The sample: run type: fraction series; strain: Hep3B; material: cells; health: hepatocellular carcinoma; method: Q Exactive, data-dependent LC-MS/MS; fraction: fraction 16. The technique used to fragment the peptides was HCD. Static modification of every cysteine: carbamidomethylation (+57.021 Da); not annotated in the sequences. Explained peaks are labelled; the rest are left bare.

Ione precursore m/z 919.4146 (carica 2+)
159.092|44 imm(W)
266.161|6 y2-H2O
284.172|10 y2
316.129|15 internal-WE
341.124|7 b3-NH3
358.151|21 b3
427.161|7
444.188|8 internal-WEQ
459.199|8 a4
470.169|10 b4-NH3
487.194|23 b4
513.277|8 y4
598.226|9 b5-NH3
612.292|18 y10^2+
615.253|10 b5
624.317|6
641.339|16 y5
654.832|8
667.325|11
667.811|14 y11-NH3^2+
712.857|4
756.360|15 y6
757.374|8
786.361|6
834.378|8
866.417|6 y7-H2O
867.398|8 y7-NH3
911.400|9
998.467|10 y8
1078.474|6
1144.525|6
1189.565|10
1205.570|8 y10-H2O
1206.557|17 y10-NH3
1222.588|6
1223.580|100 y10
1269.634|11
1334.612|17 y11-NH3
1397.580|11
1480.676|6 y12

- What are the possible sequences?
  #1 GNWEQPQNQN(+0.98)QTQHK (very strong)

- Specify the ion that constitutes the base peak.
  Peak at m/z 1223.580, assigned y10: the last 10 residues (PQNQNQTQHK), charge 1+.

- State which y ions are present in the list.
  y2, y4, y5, y6, y8, y10 and y12.

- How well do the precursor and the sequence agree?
  We calculate m/z 919.4142, so the error is +0.4 ppm.